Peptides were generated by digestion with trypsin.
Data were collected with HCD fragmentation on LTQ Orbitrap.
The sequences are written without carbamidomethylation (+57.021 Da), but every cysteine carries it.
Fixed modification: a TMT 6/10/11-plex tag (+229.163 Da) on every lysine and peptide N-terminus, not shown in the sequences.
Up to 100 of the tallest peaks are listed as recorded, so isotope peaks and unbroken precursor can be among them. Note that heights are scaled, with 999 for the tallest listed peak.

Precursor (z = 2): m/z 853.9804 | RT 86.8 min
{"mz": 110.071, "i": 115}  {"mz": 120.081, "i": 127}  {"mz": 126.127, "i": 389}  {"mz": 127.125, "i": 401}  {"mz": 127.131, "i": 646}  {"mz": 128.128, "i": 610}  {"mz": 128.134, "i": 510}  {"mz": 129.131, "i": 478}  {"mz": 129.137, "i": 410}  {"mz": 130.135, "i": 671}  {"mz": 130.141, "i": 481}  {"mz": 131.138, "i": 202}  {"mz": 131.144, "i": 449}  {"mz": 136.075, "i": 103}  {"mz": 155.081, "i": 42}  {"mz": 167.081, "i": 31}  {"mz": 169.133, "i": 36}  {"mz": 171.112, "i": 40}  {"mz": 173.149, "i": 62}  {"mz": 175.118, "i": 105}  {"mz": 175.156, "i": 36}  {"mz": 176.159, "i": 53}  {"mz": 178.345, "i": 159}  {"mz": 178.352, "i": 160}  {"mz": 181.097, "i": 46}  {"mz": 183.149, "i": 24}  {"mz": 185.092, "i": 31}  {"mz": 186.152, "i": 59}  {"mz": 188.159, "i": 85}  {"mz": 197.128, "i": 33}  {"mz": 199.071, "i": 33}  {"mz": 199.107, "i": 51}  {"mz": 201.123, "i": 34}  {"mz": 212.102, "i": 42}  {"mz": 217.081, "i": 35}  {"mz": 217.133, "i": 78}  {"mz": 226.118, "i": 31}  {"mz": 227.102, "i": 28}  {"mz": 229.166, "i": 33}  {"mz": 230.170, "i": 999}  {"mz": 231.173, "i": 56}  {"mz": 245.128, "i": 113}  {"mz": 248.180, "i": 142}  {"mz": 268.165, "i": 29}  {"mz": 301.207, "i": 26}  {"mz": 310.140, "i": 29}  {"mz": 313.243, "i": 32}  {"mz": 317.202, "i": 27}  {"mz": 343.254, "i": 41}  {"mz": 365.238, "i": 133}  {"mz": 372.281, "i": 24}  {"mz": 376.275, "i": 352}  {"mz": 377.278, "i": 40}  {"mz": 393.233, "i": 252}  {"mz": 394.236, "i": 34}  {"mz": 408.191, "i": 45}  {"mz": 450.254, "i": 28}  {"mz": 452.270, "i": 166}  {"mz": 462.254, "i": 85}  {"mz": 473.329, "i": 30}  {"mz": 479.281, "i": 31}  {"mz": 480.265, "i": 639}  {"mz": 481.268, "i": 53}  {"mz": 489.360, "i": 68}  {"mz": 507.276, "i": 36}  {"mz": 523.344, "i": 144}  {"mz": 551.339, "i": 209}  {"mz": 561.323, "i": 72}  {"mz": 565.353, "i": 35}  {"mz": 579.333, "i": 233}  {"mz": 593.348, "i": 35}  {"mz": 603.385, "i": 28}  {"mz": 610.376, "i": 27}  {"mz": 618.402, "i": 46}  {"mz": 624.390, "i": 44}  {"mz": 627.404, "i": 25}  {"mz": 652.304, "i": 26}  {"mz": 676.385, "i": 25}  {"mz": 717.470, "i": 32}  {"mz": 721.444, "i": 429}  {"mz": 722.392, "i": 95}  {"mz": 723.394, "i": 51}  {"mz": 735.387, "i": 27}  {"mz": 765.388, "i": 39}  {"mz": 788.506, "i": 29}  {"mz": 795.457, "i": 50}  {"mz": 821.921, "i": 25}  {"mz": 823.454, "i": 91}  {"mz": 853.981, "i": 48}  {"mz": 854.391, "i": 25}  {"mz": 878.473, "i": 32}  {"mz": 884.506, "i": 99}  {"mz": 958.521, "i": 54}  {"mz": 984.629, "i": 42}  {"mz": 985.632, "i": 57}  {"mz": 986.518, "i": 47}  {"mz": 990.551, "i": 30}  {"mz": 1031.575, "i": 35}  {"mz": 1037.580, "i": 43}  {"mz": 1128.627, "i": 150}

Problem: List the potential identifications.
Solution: YSVPFYPTFK, probability 99%

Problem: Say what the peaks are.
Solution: 376.28 y1, 523.34 y2, 624.39 y3, 721.44 y4, 884.51 y5, 1031.58 y6, 1128.63 y7, 393.23 b1, 480.27 b2, 579.33 b3, 676.39 b4, 823.45 b5, 986.52 b6, 462.25 b2-H2O, 561.32 b3-H2O, 365.24 a1, 452.27 a2, 551.34 a3, 795.46 a5, 958.52 a6, 853.98 parent++, 169.13 internal VP-CO, 171.11 internal PT-CO, 181.10 internal PT-H2O, 197.13 internal VP, 199.11 internal PT, 217.13 internal PF-CO, 245.13 internal PF, 408.19 internal PFY, 120.08 Imm-F, 136.08 Imm-Y, 230.17 tag ion, 126.13 reporter, 127.13 reporter, 127.13 reporter, 128.13 reporter, 128.13 reporter, 129.13 reporter, 129.14 reporter, 130.14 reporter, 130.14 reporter, 131.14 reporter, 131.14 reporter, 231.17 tag ion isotope, 377.28 y1 isotope, 394.24 b1 isotope, 481.27 b2 isotope

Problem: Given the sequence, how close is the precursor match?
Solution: The calculated m/z is 853.9815, so the error is -1.3 ppm.